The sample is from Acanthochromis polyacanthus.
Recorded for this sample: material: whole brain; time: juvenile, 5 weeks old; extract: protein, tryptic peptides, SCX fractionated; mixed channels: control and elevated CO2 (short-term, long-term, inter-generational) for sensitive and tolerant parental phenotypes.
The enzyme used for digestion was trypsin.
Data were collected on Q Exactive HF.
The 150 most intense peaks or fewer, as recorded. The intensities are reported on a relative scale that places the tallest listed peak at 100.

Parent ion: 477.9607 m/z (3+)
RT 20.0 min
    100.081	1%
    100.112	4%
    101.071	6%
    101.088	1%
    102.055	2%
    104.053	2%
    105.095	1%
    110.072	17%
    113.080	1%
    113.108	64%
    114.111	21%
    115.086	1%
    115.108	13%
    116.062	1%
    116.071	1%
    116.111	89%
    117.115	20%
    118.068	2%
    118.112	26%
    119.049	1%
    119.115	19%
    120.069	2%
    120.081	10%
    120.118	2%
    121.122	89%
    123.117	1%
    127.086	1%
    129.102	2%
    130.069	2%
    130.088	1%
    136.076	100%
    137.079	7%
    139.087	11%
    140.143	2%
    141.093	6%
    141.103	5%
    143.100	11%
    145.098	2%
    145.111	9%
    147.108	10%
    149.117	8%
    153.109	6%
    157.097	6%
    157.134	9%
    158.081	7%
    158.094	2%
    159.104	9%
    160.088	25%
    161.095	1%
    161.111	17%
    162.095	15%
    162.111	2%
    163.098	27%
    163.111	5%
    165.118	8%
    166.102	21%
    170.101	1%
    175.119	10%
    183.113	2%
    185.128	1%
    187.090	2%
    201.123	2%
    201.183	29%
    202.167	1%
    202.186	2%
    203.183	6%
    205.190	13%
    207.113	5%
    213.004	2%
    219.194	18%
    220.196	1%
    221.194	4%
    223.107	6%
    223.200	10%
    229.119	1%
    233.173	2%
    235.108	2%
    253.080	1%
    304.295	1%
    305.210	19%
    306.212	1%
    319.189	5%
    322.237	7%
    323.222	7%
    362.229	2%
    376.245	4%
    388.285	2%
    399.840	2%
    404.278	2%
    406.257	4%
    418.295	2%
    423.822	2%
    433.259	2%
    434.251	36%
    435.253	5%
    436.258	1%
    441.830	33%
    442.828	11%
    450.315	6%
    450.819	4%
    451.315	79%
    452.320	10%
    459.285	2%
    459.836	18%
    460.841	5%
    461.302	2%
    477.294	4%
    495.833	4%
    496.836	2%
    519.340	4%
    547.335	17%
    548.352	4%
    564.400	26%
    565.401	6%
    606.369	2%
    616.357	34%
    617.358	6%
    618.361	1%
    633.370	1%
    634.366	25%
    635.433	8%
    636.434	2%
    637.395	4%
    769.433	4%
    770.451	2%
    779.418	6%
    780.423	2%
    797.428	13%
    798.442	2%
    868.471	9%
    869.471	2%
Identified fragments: y1 +K(itraq8) (451.315), y2 +I (564.400), y3 +A (635.433), b1 +(itraq8)-E (434.251), b2 +I (547.335), b3 +S (634.366), b4 +Y (797.428), b5 +A (868.471), b3-H2O (616.357), b4-H2O (779.418), a1 (406.257), a2 (519.340), a3 (606.369), a4 (769.433), internal AI-CO (157.134), internal IS-H2O (183.113), internal AI (185.128), internal IS (201.123), internal YA-CO (207.113), internal YA (235.108), immonium E (102.055), immonium Y (136.076), intact tag (305.210), reporter ion (113.108), reporter ion (114.111), reporter ion (115.108), reporter ion (116.111), reporter ion (117.115), reporter ion (118.112), reporter ion (119.115), reporter ion (120.118), reporter ion (121.122), immonium Y M+1 (137.079), intact tag M+1 (306.212), b1 M+1 (435.253), b1 M+2 (436.258), y1 M+1 (452.320), y2 M+1 (565.401), b3-H2O M+1 (617.358), b3-H2O M+2 (618.361), y3 M+1 (636.434), b4-H2O M+1 (780.423), b5 M+1 (869.471)
Best candidate: (itraq8)-EISYAIK(itraq8)
Probability: 99%
PTMs: an iTRAQ 8-plex tag on the N-terminus and an iTRAQ 8-plex tag on K7; Calculated mass: 1430.8594 Da; Precursor mass error: +0.6 ppm; Bond coverage: 6 of 6; Observed mass: 1430.860 Da; Residues whose order the peaks leave open: none